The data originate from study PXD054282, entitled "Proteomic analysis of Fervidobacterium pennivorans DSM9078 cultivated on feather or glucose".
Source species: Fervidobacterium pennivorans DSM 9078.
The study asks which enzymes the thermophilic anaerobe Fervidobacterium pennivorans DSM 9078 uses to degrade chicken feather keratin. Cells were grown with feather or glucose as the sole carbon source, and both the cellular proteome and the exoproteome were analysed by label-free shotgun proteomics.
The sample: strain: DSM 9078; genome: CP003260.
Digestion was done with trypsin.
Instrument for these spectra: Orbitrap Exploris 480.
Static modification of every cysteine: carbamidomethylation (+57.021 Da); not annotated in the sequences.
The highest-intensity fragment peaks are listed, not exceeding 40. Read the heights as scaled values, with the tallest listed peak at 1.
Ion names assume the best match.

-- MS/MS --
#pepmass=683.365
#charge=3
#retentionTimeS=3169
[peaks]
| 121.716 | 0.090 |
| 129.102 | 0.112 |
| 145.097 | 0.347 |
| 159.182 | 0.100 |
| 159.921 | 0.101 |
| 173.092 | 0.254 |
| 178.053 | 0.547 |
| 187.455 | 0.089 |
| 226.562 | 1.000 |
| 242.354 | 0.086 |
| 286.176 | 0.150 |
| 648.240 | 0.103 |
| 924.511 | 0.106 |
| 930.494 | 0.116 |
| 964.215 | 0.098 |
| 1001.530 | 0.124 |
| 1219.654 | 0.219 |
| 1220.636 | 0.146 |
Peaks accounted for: 930.494: y8+, 1001.530: y9+ +A, 1219.654: y11+ +AF, 173.092: b2+ +TA, 286.176: b3+ +L, 129.102: y1-H2O+, 145.097: a2+
Match: TALSANGTIAFANVNDNVKK
Confidence: 90%
Calculated mass: 2047.0698 Da | Intensity explained: 35% | Bond coverage: 5 of 19 | Organism: Fervidobacterium pennivorans | Measured neutral mass: 2047.073 Da